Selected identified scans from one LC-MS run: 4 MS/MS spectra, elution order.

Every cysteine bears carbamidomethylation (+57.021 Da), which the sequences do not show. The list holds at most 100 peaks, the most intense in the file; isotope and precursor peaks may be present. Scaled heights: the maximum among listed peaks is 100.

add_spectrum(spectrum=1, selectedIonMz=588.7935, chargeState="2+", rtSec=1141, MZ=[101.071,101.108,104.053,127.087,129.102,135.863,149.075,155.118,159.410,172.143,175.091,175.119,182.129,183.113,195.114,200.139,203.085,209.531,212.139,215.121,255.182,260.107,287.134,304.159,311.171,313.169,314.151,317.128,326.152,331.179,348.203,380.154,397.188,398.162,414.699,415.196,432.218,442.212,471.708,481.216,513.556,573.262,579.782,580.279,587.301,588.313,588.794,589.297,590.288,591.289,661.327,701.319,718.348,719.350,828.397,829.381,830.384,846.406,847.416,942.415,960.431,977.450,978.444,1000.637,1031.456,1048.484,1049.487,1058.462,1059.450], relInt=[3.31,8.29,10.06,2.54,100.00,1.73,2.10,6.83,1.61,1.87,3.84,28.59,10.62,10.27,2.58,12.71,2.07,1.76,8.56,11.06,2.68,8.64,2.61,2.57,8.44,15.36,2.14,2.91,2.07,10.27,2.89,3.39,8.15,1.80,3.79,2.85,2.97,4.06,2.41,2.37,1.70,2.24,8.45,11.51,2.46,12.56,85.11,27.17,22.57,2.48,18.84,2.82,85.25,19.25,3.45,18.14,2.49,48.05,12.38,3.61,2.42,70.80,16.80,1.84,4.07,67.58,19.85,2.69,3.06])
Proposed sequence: KAMQGAGTQER (confidence 99%)
Bond coverage: 8 of 10 | Protein match: Annexin A7 (ANXA7, P20073)
Peak labels: Q immonium 101.071 | a1+ 101.108 | M immonium 104.053 | a2+ 172.143 | internal AM-CO 175.091 | y1+ 175.119 | b2-H2O+ 182.129 | b2-NH3+ 183.113 | b2+ 200.139 | internal AM 203.085 | internal MQ 260.107 | y2-NH3+ 287.134 | y2+ 304.159 | b3-H2O+ 313.169 | b3-NH3+ 314.151 | internal MQG 317.128 | b3+ 331.179 | y8-H2O++ 414.699 | y3-NH3+ 415.196 | y3+ 432.218 | b4-NH3+ 442.212 | y5-NH3+ 573.262 | prec-H2O++ 579.782 | prec-NH3++ 580.279 | prec++ 588.794 | prec++ M+1 589.297 | y6+ 661.327 | y7-NH3+ 701.319 | y7+ 718.348 | y7+ M+1 719.350 | y8-H2O+ 828.397 | y8-NH3+ 829.381 | y8-NH3+ M+1 830.384 | y8+ 846.406 | y8+ M+1 847.416 | y9+ 977.450 | y10-NH3+ 1031.456 | y10+ 1048.484 | y10+ M+1 1049.487

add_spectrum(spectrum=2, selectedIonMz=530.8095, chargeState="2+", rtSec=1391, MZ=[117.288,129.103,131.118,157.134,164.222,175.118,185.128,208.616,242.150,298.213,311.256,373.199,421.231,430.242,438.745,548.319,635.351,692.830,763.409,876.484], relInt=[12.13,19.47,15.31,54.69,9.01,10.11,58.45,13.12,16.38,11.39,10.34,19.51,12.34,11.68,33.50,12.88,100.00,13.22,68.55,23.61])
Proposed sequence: ALLQSSASRK (confidence 90%)
Bond coverage: 4 of 9 | Protein match: Proliferation-associated protein 2G4 (PA2G4, Q9UQ80)
Peak labels: y1-H2O+ 129.103 | a2+ 157.134 | b2+ 185.128 | internal LQ 242.150 | b3+ 298.213 | y7-H2O++ 373.199 | y8-NH3++ 430.242 | y8++ 438.745 | y5+ 548.319 | y6+ 635.351 | y7+ 763.409 | y8+ 876.484

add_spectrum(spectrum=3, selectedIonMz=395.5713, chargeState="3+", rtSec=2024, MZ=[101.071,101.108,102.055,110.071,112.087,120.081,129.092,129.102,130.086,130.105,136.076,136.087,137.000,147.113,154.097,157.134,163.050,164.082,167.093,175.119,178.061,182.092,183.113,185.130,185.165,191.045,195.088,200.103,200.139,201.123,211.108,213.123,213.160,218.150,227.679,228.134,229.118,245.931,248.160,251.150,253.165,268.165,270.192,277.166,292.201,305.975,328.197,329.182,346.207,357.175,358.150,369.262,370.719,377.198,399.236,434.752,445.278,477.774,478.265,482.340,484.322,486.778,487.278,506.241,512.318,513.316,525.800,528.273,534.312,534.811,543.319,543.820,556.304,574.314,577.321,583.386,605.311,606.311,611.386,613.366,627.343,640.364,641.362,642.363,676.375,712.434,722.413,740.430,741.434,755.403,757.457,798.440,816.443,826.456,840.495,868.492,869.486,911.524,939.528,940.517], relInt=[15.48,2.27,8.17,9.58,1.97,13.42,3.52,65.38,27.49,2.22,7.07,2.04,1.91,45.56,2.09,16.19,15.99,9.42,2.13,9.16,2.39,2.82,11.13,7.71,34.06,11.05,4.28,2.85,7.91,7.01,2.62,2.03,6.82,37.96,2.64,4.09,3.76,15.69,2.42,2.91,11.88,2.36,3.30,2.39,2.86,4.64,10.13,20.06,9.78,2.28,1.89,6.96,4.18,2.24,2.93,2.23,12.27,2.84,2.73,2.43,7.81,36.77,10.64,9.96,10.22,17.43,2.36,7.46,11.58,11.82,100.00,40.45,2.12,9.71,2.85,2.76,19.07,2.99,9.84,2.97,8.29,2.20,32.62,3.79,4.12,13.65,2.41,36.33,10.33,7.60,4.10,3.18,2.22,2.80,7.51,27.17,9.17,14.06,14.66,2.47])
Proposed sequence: VLRLEEVQAK (confidence 99%)
Bond coverage: 9 of 9 | Protein match: N-acetylgalactosamine kinase (GALK2, Q01415)
Peak labels: Q immonium 101.071 | K immonium 101.108 | E immonium 102.055 | R-NH3 immonium 112.087 | y1-H2O+ 129.102 | y1-NH3+ 130.086 | y1-H2O+ M+1 130.105 | y1+ 147.113 | a2+ 185.165 | internal QA 200.103 | y2-H2O+ 200.139 | y2-NH3+ 201.123 | internal EV-H2O 211.108 | b2+ 213.160 | y2+ 218.150 | internal VQ 228.134 | internal EV 229.118 | internal LR 270.192 | y3-H2O+ 328.197 | y3-NH3+ 329.182 | y3+ 346.207 | internal EVQ 357.175 | b3+ 369.262 | b6++ 370.719 | internal RLE 399.236 | y4+ 445.278 | y8-H2O++ 477.774 | y8-NH3++ 478.265 | b4+ 482.340 | y8++ 486.778 | y8++ M+1 487.278 | internal LRLE 512.318 | y9-H2O++ 534.312 | y9-NH3++ 534.811 | y9++ 543.319 | y9++ M+1 543.820 | y5-H2O+ 556.304 | y5+ 574.314 | b5+ 611.386 | a6+ 712.434 | b6-H2O+ 722.413 | b6+ 740.430 | b6+ M+1 741.434 | y7-H2O+ 798.440 | y7+ 816.443

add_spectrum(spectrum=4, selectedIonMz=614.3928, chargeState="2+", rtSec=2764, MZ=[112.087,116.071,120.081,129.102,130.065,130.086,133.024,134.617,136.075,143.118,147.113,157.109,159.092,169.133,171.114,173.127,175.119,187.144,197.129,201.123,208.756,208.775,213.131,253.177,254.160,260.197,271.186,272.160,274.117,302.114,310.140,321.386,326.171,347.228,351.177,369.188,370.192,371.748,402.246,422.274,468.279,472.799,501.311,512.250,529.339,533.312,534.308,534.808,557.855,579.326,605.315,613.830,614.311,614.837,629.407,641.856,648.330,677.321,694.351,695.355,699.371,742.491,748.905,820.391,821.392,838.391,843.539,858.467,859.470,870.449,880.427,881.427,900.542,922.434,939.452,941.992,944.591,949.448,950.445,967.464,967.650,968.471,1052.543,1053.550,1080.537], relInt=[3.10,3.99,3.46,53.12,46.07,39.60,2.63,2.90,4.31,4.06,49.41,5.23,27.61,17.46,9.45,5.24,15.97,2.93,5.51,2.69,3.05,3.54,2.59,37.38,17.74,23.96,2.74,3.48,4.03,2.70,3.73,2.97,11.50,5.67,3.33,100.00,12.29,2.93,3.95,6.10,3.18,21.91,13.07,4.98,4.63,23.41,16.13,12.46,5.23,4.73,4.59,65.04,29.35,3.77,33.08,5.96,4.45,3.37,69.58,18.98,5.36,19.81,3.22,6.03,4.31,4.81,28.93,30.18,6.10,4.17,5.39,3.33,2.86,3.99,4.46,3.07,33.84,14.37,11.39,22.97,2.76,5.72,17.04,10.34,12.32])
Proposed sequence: LGITTIKVNIR (confidence 99%)
Bond coverage: 9 of 10 | Protein match: Glycine amidinotransferase, mitochondrial (GATM, P50440)
Peak labels: R-NH3 immonium 112.087 | a2+ 143.118 | y1-H2O+ 157.109 | b2+ 171.114 | y1+ 175.119 | internal GIT 272.160 | y6++ 371.748 | y3+ 402.246 | y7++ 422.274 | b5-H2O+ 468.279 | y8++ 472.799 | y4+ 501.311 | y9++ 529.339 | y10++ 557.855 | y5+ 629.407 | y6+ 742.491 | y7+ 843.539 | y8+ 944.591
Probable co-eluting peptide: RPDPIDWSLK (2+), giving y1+ 147.113 | b2+ 254.160 | y2+ 260.197 | y3+ 347.228 | b3+ 369.188 | b5+ 579.326 | y5+ 648.330 | b6+ 694.351 | y7+ 858.467 | b7+ 880.427 | b8+ 967.464

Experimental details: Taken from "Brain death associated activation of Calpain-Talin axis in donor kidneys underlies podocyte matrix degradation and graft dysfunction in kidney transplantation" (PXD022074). Sample from Homo sapiens. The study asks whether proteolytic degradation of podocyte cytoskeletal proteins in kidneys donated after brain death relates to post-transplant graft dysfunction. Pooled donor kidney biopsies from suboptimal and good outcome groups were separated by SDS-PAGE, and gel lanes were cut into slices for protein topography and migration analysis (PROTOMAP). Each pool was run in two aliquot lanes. Sample conditions: run type: fraction series; material: kidney cortex biopsy, pooled; fraction: gel slice 14. Protease: trypsin. The spectra were recorded on Q Exactive HF.